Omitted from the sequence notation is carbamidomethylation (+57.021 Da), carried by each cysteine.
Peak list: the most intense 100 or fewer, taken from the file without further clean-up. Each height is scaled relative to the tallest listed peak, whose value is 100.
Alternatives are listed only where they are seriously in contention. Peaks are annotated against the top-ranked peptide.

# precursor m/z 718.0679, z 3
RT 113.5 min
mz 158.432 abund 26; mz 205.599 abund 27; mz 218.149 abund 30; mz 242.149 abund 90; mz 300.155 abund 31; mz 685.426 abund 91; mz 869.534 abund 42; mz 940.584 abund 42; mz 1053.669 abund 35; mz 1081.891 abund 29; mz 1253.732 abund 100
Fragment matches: 1253.73 -> y12+ | 685.43 -> y6+ | 242.15 -> b3+ | 869.53 -> y8+ | 940.58 -> y9+ | 1053.67 -> y10+ | 300.16 -> int(IAD) | 218.15 -> y2+
Top candidate: GAIADASVDVAELAALPEKIAK
Probability correct: 90%
Other contenders: nothing close
Modifications: none
Elemental formula: C95H162N24O32
Calculated mass: 2151.1787 Da
Share of listed intensity explained: 85%
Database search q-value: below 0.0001
Source protein: Glutamine--fructose-6-phosphate transaminase (Isomerizing) (glmS, A0ACD4B807)
Protein positions: 427-448

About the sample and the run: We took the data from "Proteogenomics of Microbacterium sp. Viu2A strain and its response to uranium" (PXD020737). Material from Microbacterium sp. was analysed. Experimental condition: strain: Viu2A. The digestion used trypsin. The experiment used Q Exactive HF as its mass spectrometer.